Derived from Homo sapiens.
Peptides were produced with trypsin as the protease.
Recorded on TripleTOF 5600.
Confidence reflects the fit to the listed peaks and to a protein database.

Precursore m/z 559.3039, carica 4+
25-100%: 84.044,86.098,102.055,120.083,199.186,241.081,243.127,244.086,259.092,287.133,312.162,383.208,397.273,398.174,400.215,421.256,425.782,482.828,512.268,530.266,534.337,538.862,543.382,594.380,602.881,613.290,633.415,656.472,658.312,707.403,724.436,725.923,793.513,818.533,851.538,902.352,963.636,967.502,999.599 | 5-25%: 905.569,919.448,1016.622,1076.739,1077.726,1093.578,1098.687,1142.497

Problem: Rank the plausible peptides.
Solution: ISQAEEEDQQLLGHLLLVAK [confident]

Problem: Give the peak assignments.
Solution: Imm-E-H2O 84.044, Imm-L/I 86.098, Imm-E 102.055, internal-SQA 287.133, y7++ 397.273, b4 400.215, internal-LLGH 421.256, y8++ 425.782, y10++ 538.862, y5 543.382, y11-NH3++ 594.380, y11++ 602.881, y6 656.472, b6 658.312, y13++ 724.436, y9 963.636, y10 1076.739

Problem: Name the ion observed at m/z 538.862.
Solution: m/z 538.862, ion y10++, the last 10 residues (LLGHLLLVAK), charge 2+.

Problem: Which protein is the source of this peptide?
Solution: Adenosine 5'-monophosphoramidase HINT2 (HINT2, Q9BX68), residues 100 to 119.

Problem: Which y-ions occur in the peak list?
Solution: y5, y6, y7, y8, y9, y10, y11 and y13.